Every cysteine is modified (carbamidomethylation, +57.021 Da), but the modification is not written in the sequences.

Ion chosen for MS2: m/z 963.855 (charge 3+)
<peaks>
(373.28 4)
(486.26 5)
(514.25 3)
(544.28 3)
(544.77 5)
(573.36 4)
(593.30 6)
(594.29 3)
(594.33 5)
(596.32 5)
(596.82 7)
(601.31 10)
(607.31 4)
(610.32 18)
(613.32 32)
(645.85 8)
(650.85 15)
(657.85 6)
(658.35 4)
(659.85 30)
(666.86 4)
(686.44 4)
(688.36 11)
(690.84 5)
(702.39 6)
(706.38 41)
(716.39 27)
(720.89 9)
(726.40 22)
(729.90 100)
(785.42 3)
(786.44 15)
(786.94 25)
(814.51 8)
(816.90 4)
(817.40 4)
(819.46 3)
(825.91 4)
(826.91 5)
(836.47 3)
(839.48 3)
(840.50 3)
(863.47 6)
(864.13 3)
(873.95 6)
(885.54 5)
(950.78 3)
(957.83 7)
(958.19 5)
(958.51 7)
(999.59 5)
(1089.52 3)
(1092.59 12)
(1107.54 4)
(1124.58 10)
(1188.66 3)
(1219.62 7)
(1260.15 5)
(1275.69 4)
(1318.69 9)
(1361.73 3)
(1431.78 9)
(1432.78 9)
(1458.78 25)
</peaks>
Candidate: LDKYSVPDSTLVIPSSSTNAQLEAILK (0.99)
Modifications: none
Elemental formula: C128H213N31O44
Explained intensity: 73%
Bonds covered: 13 of 26
Observed mass: 2888.543 Da
Interpreted peaks: 373.28: y_3; 514.25: PDSTL internal; 544.77: b_10-H2O^2; 573.36: y_5; 594.33: y_11^2; 601.31: b_11-H2O^2; 607.31: b_5; 610.32: b_11^2; 613.32: PDSTLV internal; 650.85: b_12-H2O^2; 659.85: b_12^2; 686.44: y_6; 688.36: b_6-H2O; 706.38: b_6; 716.39: b_13^2; 720.89: y_14-H2O^2; 729.90: y_14^2; 785.42: b_7-H2O; 786.44: y_15^2; 786.94: y_15^2 iso1; 814.51: y_7; 885.54: y_8; 958.19: p-NH3^3; 999.59: y_9; 1089.52: b_10-NH3; 1092.59: y_21^2; 1219.62: b_11; 1318.69: b_12; 1361.73: y_13; 1431.78: b_13; 1432.78: b_13 iso1; 1458.78: y_14

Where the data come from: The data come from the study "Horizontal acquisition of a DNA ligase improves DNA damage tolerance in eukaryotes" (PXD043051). Species of origin: Adineta vaga. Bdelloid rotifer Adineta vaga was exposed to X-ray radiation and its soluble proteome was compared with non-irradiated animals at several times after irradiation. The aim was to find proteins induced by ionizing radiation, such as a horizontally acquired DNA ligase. Experimental condition: material: whole animal soluble protein extract. Enzyme used for proteolysis: trypsin. The instrument in this experiment was timsTOF Pro.